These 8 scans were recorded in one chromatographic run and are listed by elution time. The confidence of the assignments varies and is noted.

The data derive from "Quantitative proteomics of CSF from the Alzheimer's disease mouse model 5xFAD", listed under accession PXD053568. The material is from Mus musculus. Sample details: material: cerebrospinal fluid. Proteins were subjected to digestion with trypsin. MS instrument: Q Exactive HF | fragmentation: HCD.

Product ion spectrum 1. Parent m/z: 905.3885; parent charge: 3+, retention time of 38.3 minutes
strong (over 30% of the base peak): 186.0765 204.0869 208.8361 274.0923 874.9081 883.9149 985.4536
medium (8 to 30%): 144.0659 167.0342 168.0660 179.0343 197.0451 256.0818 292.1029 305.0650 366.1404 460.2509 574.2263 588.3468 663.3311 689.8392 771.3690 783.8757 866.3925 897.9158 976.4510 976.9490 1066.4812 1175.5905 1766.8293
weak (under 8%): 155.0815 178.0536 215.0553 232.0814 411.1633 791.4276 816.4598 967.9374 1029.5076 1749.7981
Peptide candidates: unknown

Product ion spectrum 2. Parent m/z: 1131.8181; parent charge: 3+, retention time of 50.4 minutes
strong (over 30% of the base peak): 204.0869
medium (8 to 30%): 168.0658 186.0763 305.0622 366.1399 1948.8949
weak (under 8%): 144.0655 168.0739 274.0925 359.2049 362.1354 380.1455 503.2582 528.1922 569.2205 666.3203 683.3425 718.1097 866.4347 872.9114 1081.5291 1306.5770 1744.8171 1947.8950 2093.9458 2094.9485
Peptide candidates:
* DTYVN(HexNAc5Hex3Fuc1)ASQSLYGSSPR with an M+1 precursor: 0.90
Ions assigned: 144.0655 HexNAc fragment oxonium | 168.0658 HexNAc-2H2O oxonium | 186.0763 HexNAc-H2O oxonium | 204.0869 HexNAc oxonium | 359.2049 y3 | 362.1354 b3-H2O | 366.1399 HexHexNAc oxonium | 380.1455 b3 | 503.2582 y5 | 528.1922 Hex2HexNAc oxonium | 666.3203 y6 | 683.3425 y13(2+) | 866.4347 y8 | 872.9114 Y0(2+) | 1081.5291 y10 | 1744.8171 Y0 | 1947.8950 Y1 | 1948.8949 Y1 isotope | 2093.9458 Y1+Fuc | 2094.9485 Y1+Fuc isotope

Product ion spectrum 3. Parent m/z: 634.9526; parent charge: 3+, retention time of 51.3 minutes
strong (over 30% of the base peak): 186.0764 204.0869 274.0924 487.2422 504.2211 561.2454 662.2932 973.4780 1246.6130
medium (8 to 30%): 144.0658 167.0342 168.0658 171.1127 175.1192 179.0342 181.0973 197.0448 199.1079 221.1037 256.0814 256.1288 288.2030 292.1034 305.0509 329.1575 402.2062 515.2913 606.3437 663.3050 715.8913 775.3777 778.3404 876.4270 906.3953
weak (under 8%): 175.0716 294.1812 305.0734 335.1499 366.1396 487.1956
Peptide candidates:
* SSVPTITPEC(cam)R and O-linked sugar of composition HexNAc1Hex1NeuAc1 (+656.228 Da), position not fixed by the fragments: 0.90
Ions assigned: 144.0658 HexNAc fragment oxonium | 168.0658 HexNAc-2H2O oxonium | 171.1127 internal PT-CO | 175.0716 b2 | 175.1192 y1 | 181.0973 internal PT-H2O | 186.0764 HexNAc-H2O oxonium | 199.1079 internal PT | 204.0869 HexNAc oxonium | 256.1288 b3-H2O | 274.0924 NeuAc-H2O oxonium | 292.1034 NeuAc oxonium | 335.1499 y2 | 366.1396 HexHexNAc oxonium | 487.2422 y8(2+) | 561.2454 y4 | 662.2932 y5 | 775.3777 y6 | 876.4270 y7 | 973.4780 y8 | 1246.6130 Y0

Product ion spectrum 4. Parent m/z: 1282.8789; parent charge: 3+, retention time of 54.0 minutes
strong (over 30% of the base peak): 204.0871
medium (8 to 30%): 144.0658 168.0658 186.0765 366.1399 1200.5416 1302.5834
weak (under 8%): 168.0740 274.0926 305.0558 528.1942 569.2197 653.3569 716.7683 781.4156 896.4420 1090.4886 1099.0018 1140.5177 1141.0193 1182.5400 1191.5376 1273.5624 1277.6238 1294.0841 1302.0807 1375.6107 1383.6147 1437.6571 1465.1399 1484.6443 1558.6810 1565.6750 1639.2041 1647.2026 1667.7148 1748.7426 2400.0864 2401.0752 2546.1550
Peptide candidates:
* SQTN(HexNAc5Hex3Fuc1)LTDC(cam)PFHDQPHLMR with an M+2 precursor: 0.90
Ions assigned: 144.0658 HexNAc fragment oxonium | 168.0658 HexNAc-2H2O oxonium | 186.0765 HexNAc-H2O oxonium | 204.0871 HexNAc oxonium | 366.1399 HexHexNAc oxonium | 528.1942 Hex2HexNAc oxonium | 653.3569 y5 | 781.4156 y6 | 896.4420 y7 | 1099.0018 Y0(2+) | 1200.5416 Y1(2+) | 1273.5624 Y1+Fuc(2+) | 1277.6238 y10 | 1302.0807 Y2(2+) | 1302.5834 Y2(2+) isotope | 1437.6571 y11 | 2400.0864 Y1 | 2401.0752 Y1 isotope | 2546.1550 Y1+Fuc

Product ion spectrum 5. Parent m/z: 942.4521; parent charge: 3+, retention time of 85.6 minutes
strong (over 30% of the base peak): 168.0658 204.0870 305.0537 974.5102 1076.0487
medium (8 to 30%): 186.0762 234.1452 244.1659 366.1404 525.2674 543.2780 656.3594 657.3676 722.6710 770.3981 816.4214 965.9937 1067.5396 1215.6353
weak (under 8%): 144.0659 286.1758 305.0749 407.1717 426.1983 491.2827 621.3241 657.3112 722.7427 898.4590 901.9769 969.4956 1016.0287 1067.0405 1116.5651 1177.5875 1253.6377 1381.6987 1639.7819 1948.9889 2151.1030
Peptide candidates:
* YWGIHLQAFVQNGTVSK carrying about 876 Da of N-glycan of unsettled composition, taking the precursor as the M+1 isotope peak: 0.90
Ions assigned: 144.0659 HexNAc fragment oxonium | 168.0658 HexNAc-2H2O oxonium | 186.0762 HexNAc-H2O oxonium | 204.0870 HexNAc oxonium | 234.1452 y2 | 366.1404 HexHexNAc oxonium | 407.1717 b3 | 491.2827 y5 | 657.3112 b5 | 770.3981 b6 | 898.4590 b7 | 969.4956 b8 | 974.5102 Y0(2+) | 1076.0487 Y1(2+) | 1116.5651 b9 | 1177.5875 Y2(2+) | 1215.6353 b10 | 2151.1030 Y1

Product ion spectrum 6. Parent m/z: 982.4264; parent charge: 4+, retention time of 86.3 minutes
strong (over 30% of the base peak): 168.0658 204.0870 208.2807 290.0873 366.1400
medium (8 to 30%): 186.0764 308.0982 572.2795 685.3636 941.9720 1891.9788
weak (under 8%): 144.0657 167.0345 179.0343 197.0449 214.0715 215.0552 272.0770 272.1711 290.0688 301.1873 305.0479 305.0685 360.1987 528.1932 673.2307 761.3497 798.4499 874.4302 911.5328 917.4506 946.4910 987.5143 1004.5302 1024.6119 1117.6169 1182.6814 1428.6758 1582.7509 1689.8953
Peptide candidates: no confident match

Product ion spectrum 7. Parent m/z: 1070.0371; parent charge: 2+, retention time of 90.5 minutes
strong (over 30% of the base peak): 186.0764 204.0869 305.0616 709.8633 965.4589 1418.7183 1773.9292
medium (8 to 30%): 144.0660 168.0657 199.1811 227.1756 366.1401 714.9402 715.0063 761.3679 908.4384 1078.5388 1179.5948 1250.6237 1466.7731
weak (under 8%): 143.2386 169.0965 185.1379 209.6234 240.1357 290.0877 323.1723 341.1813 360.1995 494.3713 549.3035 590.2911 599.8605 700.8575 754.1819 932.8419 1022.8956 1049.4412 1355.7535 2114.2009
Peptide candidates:
* LLEPAATLGFSQWGQR + O-linked sugar of composition HexNAc1Hex1 (+365.132 Da) (site open): 0.90
Ions assigned: 144.0660 HexNAc fragment oxonium | 168.0657 HexNAc-2H2O oxonium | 169.0965 internal PA | 186.0764 HexNAc-H2O oxonium | 199.1811 a2 | 204.0869 HexNAc oxonium | 227.1756 b2 | 240.1357 internal PAA | 341.1813 internal PAAT | 360.1995 y3 | 366.1401 HexHexNAc oxonium | 700.8575 y13-H2O(2+) | 709.8633 y13(2+) | 761.3679 y6 | 908.4384 y7 | 965.4589 y8 | 1078.5388 y9 | 1179.5948 y10 | 1250.6237 y11 | 1418.7183 y13 | 1773.9292 Y0

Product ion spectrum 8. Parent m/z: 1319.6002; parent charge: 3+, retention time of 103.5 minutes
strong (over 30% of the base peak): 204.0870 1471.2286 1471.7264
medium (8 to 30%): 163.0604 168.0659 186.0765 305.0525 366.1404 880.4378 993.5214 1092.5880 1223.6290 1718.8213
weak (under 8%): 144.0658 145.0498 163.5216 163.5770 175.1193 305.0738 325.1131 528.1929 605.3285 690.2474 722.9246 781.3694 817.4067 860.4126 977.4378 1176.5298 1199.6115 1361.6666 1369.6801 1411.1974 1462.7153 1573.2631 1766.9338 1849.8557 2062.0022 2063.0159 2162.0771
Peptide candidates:
* GIMQDVHVLVMPQGFIAQC(cam)PDLN(HexNAc2Hex5)R with an M+2 precursor: 0.90
Ions assigned: 144.0658 HexNAc fragment oxonium | 168.0659 HexNAc-2H2O oxonium | 175.1193 y1 | 186.0765 HexNAc-H2O oxonium | 204.0870 HexNAc oxonium | 366.1404 HexHexNAc oxonium | 528.1929 Hex2HexNAc oxonium | 781.3694 b7 | 880.4378 b8 | 993.5214 b9 | 1092.5880 b10 | 1223.6290 b11 | 1369.6801 Y0(2+) | 1471.2286 Y1(2+) | 1471.7264 Y1(2+) isotope